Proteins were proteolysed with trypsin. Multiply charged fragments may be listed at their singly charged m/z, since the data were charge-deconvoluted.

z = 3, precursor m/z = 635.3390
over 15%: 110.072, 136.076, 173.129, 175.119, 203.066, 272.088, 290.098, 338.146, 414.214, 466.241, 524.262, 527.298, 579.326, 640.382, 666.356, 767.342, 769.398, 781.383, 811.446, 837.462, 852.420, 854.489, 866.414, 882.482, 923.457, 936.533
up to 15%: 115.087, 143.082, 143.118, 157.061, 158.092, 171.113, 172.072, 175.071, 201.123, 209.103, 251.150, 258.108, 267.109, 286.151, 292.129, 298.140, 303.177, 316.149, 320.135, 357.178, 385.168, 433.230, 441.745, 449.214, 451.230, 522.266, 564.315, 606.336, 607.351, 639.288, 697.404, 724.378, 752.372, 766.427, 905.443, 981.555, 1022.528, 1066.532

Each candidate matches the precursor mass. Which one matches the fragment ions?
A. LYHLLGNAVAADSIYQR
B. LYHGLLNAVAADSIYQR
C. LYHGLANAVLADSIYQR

Chosen: A (LYHLLGNAVAADSIYQR).

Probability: 0.99
Ions assigned: 110.072 = H immonium, 115.087 = internal-AA-CO, 136.076 = Y immonium, 143.082 = internal-AA, 143.118 = internal-LG-CO, 158.092 = y1-NH3, 171.113 = internal-LG, 172.072 = internal-GN, 173.129 = internal-SI-CO, 175.071 = internal-DS-CO, 175.119 = y1, 201.123 = internal-SI, 203.066 = internal-DS, 251.150 = internal-HL, 258.108 = internal-AAD, 286.151 = y2-NH3, 292.129 = internal-YQ, 298.140 = internal-DSI-H2O, 303.177 = y2, 316.149 = internal-DSI, 357.178 = internal-VAAD, 414.214 = b3, 433.230 = b8-NH3^2, 441.745 = b8^2, 449.214 = y3-NH3, 466.241 = y3, 527.298 = b4, 579.326 = y4, 640.382 = b5, 666.356 = y5, 697.404 = b6, 781.383 = y6, 811.446 = b7, 852.420 = y7, 854.489 = a8, 882.482 = b8, 905.443 = y8-H2O, 923.457 = y8, 981.555 = b9, 1022.528 = y9